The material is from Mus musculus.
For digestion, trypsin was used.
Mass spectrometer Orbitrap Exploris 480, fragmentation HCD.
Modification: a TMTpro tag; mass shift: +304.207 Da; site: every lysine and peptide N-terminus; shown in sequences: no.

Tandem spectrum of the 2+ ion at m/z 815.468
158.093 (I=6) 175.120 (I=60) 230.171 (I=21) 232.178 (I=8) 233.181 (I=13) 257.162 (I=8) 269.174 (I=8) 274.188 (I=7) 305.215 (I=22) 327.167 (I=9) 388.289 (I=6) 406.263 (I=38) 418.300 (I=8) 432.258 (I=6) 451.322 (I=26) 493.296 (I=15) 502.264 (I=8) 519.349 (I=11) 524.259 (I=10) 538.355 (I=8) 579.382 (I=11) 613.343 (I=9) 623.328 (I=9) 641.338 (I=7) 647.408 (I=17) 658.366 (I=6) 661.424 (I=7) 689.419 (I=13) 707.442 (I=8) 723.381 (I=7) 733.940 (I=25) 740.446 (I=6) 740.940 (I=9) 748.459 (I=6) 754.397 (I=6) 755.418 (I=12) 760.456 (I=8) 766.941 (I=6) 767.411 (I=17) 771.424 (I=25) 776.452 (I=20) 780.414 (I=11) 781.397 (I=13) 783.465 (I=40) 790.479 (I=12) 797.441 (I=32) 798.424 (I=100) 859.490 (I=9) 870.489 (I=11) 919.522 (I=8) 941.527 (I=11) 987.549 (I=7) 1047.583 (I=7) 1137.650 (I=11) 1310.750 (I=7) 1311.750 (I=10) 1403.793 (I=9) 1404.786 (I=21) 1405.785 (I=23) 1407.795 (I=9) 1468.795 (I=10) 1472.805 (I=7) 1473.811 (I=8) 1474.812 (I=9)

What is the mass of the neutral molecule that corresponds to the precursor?
1628.921 Da, obtained as 2 × (m/z − 1.00728).

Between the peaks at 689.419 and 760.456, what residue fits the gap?
Peak-to-peak difference 71.037; matches alanine (A), residue mass 71.037.

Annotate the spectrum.
451.322 is y1 +K; 538.355 is y2 +S; 870.489 is y6; 941.527 is y7 +A; 1137.650 is y9 +PV; 406.263 is b1 +T; 493.296 is b2 +S; 689.419 is b4 +PV; 760.456 is b5 +A; 661.424 is a4; 305.215 is tag ion

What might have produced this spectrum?
TSPVASGSTSK
Estimated probability: 0.90